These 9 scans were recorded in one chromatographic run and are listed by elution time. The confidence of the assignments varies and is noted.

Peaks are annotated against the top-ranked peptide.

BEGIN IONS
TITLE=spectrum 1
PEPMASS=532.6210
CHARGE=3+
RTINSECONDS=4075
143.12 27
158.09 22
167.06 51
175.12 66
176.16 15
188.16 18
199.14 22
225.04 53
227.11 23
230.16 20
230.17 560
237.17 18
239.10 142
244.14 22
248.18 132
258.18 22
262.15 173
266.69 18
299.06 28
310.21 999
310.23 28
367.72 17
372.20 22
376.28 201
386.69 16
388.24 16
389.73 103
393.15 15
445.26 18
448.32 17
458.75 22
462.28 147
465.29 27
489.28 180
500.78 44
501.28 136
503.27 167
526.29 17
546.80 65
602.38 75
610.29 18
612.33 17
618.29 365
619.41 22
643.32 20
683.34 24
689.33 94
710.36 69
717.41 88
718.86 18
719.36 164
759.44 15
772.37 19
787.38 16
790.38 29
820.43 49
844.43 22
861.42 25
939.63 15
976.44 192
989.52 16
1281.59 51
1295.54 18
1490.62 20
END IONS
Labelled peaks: 376.28 [y1+], 266.69 [y2++], 619.41 [y3+], 310.21 [y3++], 367.72 [y4++], 489.28 [y7++], 546.80 [y8++], 388.24 [b2+], 503.27 [b3+], 618.29 [b4+], 689.33 [b5+], 790.38 [b6+], 861.42 [b7+], 976.44 [b8+], 610.29 [b10++], 258.18 [y2-NH3++], 602.38 [y3-NH3+], 717.41 [y4-NH3+], 772.37 [b6-H2O+], 526.29 [precursor-H2O+++], 244.14 [internal-SR], 230.17 [whole tag]
Possible peptides:
#1 (+229.16)-GTDDATADSRK(+229.16) isolated at M+1: 0.99

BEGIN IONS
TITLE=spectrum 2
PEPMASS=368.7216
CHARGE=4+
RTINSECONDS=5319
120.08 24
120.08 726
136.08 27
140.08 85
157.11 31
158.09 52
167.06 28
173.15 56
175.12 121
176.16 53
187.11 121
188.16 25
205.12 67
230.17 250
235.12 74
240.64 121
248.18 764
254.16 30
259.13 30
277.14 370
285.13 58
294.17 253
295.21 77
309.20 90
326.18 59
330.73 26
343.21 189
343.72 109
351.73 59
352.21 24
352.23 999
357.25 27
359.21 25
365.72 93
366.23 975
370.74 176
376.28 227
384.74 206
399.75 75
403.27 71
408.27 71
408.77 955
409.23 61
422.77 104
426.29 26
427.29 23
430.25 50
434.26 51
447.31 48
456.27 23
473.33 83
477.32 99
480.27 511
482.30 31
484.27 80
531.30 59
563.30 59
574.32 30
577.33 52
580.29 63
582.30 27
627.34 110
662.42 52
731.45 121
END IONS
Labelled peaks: 376.28 [y1+], 447.31 [y2+], 731.45 [y4+], 366.23 [y4++], 422.77 [y5++], 430.25 [b5-H2O++], 120.08 [imm. F], 230.17 [whole tag]
Possible peptides:
#1 (+229.16)-HM(+15.99)ILHFAK(+229.16) isolated at M+1: 0.45
#2 anything else: 0.55

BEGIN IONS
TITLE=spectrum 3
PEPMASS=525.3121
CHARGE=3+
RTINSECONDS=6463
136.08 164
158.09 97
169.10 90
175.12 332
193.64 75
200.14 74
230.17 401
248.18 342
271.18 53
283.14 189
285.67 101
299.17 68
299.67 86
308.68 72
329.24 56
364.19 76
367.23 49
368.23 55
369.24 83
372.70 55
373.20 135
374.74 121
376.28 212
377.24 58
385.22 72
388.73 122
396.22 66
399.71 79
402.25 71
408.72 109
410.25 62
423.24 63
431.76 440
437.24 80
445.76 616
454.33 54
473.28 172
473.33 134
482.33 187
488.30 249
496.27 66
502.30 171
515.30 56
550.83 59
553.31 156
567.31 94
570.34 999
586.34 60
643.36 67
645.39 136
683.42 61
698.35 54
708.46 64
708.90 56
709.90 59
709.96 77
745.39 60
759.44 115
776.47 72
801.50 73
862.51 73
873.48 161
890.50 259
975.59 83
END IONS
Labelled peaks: 175.12 [y1+], 402.25 [y3+], 473.28 [y4+], 570.34 [y5+], 285.67 [y5++], 683.42 [y6+], 193.64 [b1++], 776.47 [b4+], 388.73 [b4++], 890.50 [b5+], 445.76 [b5++], 502.30 [b6++], 550.83 [b7++], 586.34 [b8++], 643.36 [b9++], 158.09 [y1-NH3+], 271.18 [y2-NH3+], 385.22 [y3-NH3+], 553.31 [y5-NH3+], 482.33 [b2-NH3+], 645.39 [b3-NH3+], 759.44 [b4-NH3+], 873.48 [b5-NH3+], 437.24 [b5-NH3++], 862.51 [a5+], 169.10 [internal-PA], 283.14 [internal-PAN], 299.17 [internal-ANL], 396.22 [internal-NIPA], 136.08 [imm. Y], 230.17 [whole tag]
Possible peptides:
#1 (+229.16)-RIYNNIPANLR isolated at M+1: 0.99

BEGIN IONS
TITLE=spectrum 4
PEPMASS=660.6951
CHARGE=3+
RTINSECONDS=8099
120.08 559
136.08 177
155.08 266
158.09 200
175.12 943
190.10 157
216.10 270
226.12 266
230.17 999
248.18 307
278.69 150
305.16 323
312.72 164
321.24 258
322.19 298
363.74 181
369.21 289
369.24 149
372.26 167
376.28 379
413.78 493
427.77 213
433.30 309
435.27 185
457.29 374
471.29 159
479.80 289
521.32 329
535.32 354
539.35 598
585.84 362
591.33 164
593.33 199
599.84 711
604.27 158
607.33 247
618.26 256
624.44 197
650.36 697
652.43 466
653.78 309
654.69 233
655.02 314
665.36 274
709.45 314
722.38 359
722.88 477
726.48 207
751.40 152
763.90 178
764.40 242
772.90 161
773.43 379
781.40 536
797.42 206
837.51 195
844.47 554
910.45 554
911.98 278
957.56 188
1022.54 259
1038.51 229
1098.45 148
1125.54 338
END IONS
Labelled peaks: 175.12 [y1+], 322.19 [y2+], 435.27 [y3+], 650.36 [y5+], 781.40 [y6+], 910.45 [y7+], 1038.51 [y8+], 1125.54 [y9+], 278.69 [b3++], 726.48 [b5+], 363.74 [b5++], 427.77 [b6++], 471.29 [b7++], 535.32 [b8++], 599.84 [b9++], 665.36 [b10++], 722.38 [b11++], 772.90 [b12++], 158.09 [y1-NH3+], 305.16 [y2-NH3+], 539.35 [b3-NH3+], 652.43 [b4-NH3+], 709.45 [b5-NH3+], 837.51 [b6-NH3+], 591.33 [b9-NH3++], 763.90 [b12-H2O++], 654.69 [precursor-NH3+++], 216.10 [internal-QS], 120.08 [imm. F], 230.17 [whole tag], 655.02 [precursor-NH3+++ M+1], 722.88 [b11++ M+1], 764.40 [b12-H2O++ M+1]
Possible peptides:
#1 (+229.16)-RLGIGQSQEMNTLFR isolated at M+1: 0.99

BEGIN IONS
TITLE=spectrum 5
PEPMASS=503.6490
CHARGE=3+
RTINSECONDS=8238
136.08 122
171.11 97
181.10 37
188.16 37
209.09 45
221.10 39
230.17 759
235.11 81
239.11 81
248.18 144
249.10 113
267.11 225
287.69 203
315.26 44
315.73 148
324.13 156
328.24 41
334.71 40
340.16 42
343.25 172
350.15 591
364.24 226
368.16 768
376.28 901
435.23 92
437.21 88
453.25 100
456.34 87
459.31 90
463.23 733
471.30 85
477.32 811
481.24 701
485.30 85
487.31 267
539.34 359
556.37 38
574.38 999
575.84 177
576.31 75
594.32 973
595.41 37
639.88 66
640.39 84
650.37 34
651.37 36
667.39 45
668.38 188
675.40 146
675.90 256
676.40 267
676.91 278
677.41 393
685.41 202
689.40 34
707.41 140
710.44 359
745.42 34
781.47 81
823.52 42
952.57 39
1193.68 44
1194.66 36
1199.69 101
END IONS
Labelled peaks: 376.28 [y1+], 539.34 [y2+], 668.38 [y3+], 781.47 [y4+], 343.25 [b1+], 456.34 [b2+], 364.24 [b4++], 485.30 [b6++], 650.37 [y3-H2O+], 595.41 [b3-NH3+], 710.44 [b4-NH3+], 823.52 [b5-NH3+], 952.57 [b6-NH3+], 315.26 [a1+], 136.08 [imm. Y], 230.17 [whole tag], 651.37 [y3-H2O+ M+1]
Possible peptides:
#1 (+229.16)-LLRDLEYK(+229.16) isolated at M+1: 0.99

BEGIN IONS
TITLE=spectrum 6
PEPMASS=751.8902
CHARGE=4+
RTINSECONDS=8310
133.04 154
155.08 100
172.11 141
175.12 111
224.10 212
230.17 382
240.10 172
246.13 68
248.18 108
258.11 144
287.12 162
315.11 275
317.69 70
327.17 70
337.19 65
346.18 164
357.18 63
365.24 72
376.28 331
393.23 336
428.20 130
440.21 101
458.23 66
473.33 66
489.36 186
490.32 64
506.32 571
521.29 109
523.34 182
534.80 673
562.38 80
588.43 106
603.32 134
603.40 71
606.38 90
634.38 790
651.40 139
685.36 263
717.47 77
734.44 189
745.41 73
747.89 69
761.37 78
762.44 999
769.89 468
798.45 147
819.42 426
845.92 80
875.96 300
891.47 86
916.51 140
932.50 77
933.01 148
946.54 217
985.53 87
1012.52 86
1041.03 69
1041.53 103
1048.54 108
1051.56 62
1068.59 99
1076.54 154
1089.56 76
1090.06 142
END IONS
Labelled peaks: 175.12 [y1+], 346.18 [y3+], 685.36 [y6+], 798.45 [y7+], 1068.59 [y9+], 534.80 [y9++], 393.23 [b1+], 506.32 [b2+], 634.38 [b3+], 762.44 [b4+], 916.51 [b6+], 1076.54 [b7+], 1051.56 [y9-NH3+], 745.41 [b4-NH3+], 365.24 [a1+], 606.38 [a3+], 734.44 [a4+], 1048.54 [a7+], 155.08 [internal-PG], 315.11 [internal-PGC(+57.02)], 357.18 [internal-LEN], 428.20 [internal-PGC(+57.02)L], 133.04 [imm. C(cam)], 230.17 [whole tag]
Possible peptides:
#1 (+229.16)-YLQQPGC(+57.02)LLVGTNM(+15.99)DNRLPLENGR isolated at M+1: 0.75
#2 (+229.16)-YLQQP(+15.99)GC(+57.02)LLVGTNMDNRLPLENGR isolated at M+1: 0.10
The site of the modification is ambiguous.

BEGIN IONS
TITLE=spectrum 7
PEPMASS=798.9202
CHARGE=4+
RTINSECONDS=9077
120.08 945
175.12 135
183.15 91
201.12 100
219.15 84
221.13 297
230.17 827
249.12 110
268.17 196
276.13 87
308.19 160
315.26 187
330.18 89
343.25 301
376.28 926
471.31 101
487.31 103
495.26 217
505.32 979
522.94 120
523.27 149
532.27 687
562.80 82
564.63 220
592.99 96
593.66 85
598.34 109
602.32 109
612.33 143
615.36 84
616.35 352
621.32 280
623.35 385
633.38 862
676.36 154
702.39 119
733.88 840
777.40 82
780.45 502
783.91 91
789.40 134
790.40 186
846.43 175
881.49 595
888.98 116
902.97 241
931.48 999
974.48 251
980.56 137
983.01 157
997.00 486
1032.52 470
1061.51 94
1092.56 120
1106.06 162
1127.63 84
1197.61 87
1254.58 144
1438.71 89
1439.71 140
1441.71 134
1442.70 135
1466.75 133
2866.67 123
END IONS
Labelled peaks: 376.28 [y1+], 505.32 [y2+], 633.38 [y3+], 780.45 [y4+], 881.49 [y5+], 980.56 [y6+], 1127.63 [y7+], 343.25 [b1+], 702.39 [b4+], 562.80 [b7++], 612.33 [b8++], 676.36 [b9++], 1466.75 [b10+], 733.88 [b10++], 532.27 [b11+++], 846.43 [b12++], 564.63 [b12+++], 902.97 [b13++], 602.32 [b13+++], 931.48 [b14++], 621.32 [b14+++], 997.00 [b15++], 1032.52 [b16++], 1106.06 [b17++], 487.31 [y2-H2O+], 615.36 [y3-H2O+], 616.35 [y3-NH3+], 308.19 [y3-H2O++], 789.40 [b11-NH3++], 1197.61 [b19-NH3++], 315.26 [a1+], 201.12 [internal-VT], 221.13 [internal-TF-CO], 249.12 [internal-TF], 268.17 [internal-PLG], 276.13 [internal-FQ], 495.26 [internal-FVTF], 120.08 [imm. F], 230.17 [whole tag]
Possible peptides:
#1 (+229.16)-ITEEERHVQDQPLGMAFVTFQEK(+229.16) isolated at M+2: 0.99

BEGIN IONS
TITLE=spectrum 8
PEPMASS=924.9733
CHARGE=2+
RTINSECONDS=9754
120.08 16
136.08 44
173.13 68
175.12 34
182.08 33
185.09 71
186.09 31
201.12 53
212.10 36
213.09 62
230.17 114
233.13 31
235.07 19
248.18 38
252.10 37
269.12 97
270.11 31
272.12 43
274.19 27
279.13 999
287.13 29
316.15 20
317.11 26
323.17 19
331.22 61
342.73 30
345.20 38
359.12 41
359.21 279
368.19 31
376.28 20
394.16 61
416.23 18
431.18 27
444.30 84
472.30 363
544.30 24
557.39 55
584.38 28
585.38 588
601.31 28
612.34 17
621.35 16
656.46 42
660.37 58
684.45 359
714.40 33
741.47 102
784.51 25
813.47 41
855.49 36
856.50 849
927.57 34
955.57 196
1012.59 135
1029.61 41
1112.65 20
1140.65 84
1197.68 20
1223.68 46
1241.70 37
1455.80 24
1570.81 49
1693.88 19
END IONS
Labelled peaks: 182.08 [y1+], 279.13 [y2+], 394.16 [y3+], 359.21 [b1+], 472.30 [b2+], 585.38 [b3+], 684.45 [b4+], 741.47 [b5+], 856.50 [b6+], 955.57 [b7+], 1012.59 [b8+], 1140.65 [b9+], 1241.70 [b10+], 1455.80 [b12+], 1570.81 [b13+], 1223.68 [b10-H2O+], 331.22 [a1+], 444.30 [a2+], 557.39 [a3+], 656.46 [a4+], 927.57 [a7+], 1112.65 [a9+], 173.13 [internal-TV-CO], 185.09 [internal-DP-CO], 186.09 [internal-GQ], 201.12 [internal-TV], 213.09 [internal-DP], 269.12 [internal-GQT-H2O], 272.12 [internal-VGD], 287.13 [internal-GQT], 316.15 [internal-TVD], 431.18 [internal-TVDD], 136.08 [imm. Y], 230.17 [whole tag]
Possible peptides:
#1 (+229.16)-EILVGDVGQTVDDPY: 0.99

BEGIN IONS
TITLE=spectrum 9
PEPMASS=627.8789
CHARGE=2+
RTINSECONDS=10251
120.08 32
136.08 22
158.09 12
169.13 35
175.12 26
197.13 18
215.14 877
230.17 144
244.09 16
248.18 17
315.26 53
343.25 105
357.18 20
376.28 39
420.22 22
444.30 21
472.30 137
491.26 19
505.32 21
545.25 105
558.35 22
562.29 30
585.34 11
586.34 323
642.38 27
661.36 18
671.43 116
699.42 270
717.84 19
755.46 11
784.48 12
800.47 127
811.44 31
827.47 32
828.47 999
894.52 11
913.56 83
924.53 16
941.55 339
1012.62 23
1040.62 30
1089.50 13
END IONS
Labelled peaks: 215.14 [y2+], 343.25 [b1+], 472.30 [b2+], 586.34 [b3+], 699.42 [b4+], 828.47 [b5+], 941.55 [b6+], 1040.62 [b7+], 197.13 [y2-H2O+], 811.44 [b5-NH3+], 924.53 [b6-NH3+], 315.26 [a1+], 444.30 [a2+], 558.35 [a3+], 671.43 [a4+], 800.47 [a5+], 913.56 [a6+], 1012.62 [a7+], 244.09 [internal-EN], 357.18 [internal-ENL], 230.17 [whole tag]
Possible peptides:
#1 (+229.16)-IENLELVPV: 0.99

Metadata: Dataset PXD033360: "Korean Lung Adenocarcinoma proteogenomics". Sample from Homo sapiens. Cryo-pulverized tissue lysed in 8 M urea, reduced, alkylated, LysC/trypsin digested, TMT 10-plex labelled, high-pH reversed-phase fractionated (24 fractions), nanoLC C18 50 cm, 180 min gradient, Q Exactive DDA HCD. Sample details: material: lung tissue; clinical group: never-smoker lung adenocarcinoma without EGFR or ALK alteration; extract: tryptic peptides, high-pH reversed-phase fraction, global proteome; fraction: 10. Digestion was done with trypsin. The peptide ions were fragmented by HCD; the mass spectrometer was Q Exactive.